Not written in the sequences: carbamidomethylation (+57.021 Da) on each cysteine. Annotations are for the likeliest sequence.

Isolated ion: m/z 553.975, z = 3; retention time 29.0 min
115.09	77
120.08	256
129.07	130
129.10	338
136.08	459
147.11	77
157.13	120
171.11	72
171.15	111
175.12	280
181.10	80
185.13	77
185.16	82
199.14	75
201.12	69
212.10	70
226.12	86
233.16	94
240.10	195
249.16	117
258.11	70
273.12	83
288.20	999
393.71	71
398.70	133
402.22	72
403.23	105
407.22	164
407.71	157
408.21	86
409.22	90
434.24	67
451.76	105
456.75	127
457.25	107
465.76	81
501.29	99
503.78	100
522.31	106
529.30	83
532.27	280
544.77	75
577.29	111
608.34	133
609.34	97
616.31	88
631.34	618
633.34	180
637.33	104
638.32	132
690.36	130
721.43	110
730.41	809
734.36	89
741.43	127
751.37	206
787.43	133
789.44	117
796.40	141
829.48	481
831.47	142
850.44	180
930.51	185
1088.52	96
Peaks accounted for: 120.08: immonium F, 171.15: int(VV-CO), 175.12: y1, 199.14: int(VV), 201.12: int(TV), 212.10: int(NP), 288.20: y2, 403.23: y3, 407.22: b7-H2O^2+, 456.75: b8-H2O^2+, 457.25: b8-NH3^2+, 465.76: b8^2+, 501.29: b4-H2O, 532.27: y4, 616.31: b5-NH3, 631.34: y5, 633.34: b5, 730.41: y6, 829.48: y7, 930.51: b8
Assignment: KFKDNPTVVVEDLR, confident, 99%
Formula: C74H122N20O23
Calculated monoisotopic mass: 1658.8992 Da
Matched intensity: 49%
Cleavages seen: 8 of 13
Species: Homo sapiens
Neutral mass: 1658.903 Da

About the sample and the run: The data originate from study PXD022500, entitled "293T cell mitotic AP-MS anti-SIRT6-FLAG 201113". The sample under study is from Homo sapiens. Experimental condition: strain: HEK293T; material: cells; treatment: paclitaxel (mitotic arrest); time: mitosis; medium: DMEM with 10% fetal bovine serum; extract: anti-FLAG immunoprecipitation, in-gel digest. Cleavage enzyme: trypsin. MS2 spectra: HCD, acquired on Q Exactive HF.